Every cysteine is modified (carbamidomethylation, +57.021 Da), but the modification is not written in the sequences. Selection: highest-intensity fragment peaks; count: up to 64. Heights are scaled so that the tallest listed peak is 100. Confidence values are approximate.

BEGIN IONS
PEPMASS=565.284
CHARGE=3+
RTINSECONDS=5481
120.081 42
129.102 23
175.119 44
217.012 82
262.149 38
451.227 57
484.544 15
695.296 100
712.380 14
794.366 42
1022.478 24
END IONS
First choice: GTSNALKDLVEDFER
Chance of being right: 90%
Calculated mass: 1692.8319 Da | Intensity explained: 64% | Cleavages seen: 5 of 14
Assigned peaks: y(1) +R 175.119 | y(3) +FE 451.227 | y(5) +ED 695.296 | y(6) +V 794.366 | y(8) +DL 1022.478 | imm. F 120.081

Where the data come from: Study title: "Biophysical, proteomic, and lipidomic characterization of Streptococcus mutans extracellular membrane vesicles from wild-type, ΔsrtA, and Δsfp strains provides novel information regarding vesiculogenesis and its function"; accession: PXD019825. Taxon: Streptococcus mutans serotype C. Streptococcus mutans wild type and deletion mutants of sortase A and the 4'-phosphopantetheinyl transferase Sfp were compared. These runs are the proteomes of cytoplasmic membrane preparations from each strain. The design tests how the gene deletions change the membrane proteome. The sample: material: cytoplasmic membrane; medium: Terleckyj defined medium; genotype: sfp deletion. Protease for the digest: trypsin. These spectra were measured on Q Exactive HF.